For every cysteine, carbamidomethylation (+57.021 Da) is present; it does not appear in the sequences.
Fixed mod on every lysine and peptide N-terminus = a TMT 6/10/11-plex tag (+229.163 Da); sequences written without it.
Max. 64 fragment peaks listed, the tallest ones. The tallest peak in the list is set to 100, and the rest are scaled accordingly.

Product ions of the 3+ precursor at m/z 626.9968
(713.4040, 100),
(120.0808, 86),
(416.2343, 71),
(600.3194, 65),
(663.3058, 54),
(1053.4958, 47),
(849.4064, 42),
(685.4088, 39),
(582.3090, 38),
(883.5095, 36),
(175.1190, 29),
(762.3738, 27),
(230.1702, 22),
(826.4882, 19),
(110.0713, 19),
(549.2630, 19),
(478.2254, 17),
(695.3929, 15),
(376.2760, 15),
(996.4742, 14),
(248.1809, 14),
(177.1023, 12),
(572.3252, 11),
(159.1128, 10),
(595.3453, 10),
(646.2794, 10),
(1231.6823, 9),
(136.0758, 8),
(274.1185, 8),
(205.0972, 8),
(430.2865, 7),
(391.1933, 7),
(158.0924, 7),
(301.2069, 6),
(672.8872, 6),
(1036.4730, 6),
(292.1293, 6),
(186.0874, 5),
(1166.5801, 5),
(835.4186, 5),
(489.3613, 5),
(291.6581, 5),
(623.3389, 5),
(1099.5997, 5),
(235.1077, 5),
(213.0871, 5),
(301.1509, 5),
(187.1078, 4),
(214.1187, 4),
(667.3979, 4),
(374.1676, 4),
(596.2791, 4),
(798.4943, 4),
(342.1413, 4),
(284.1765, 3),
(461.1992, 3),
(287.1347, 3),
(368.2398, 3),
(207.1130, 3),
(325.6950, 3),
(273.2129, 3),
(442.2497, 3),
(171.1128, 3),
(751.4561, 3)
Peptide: ADPSLLGFSVNASSER (high, 99%)
Calculated mass: 1877.9686 Da | Explained intensity: 87% | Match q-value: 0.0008 | Protein match: GRB10-interacting GYF protein 2 (GIGYF2, Q6Y7W6) | Protein's organism: Homo sapiens
Labelled peaks: [(175.1190, "y1+"), (391.1933, "y3+"), (478.2254, "y4+"), (549.2630, "y5+"), (663.3058, "y6+"), (762.3738, "y7+"), (849.4064, "y8+"), (996.4742, "y9+"), (1053.4958, "y10+"), (1166.5801, "y11+"), (301.2069, "b1+"), (416.2343, "b2+"), (600.3194, "b4+"), (713.4040, "b5+"), (826.4882, "b6+"), (883.5095, "b7+"), (158.0924, "y1-NH3+"), (287.1347, "y2-NH3+"), (374.1676, "y3-NH3+"), (461.1992, "y4-NH3+"), (646.2794, "y6-NH3+"), (1036.4730, "y10-NH3+"), (582.3090, "b4-H2O+"), (695.3929, "b5-H2O+"), (1099.5997, "b9-H2O+"), (273.2129, "a1+"), (572.3252, "a4+"), (685.4088, "a5+"), (798.4943, "a6+"), (159.1128, "int SV-CO"), (171.1128, "int LG"), (177.1023, "int GF-CO"), (186.0874, "int NA"), (187.1078, "int SV"), (205.0972, "int GF"), (207.1130, "int FS-CO"), (213.0871, "int DP"), (214.1187, "int VN"), (235.1077, "int FS"), (274.1185, "int GFS-H2O"), (292.1293, "int GFS"), (301.1509, "int SVN"), (120.0808, "Imm-F"), (230.1702, "cleaved tag")]

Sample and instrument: The biological material was derived from Homo sapiens. Conditions of this sample: material: esophageal biopsy; multiplexed: Barrett's esophagus, paired adjacent normal and non-Barrett's control biopsies. Digestion: trypsin. Acquired on Q Exactive HF-X. Fragment peaks have been charge-reduced to 1+ wherever their charge could be determined.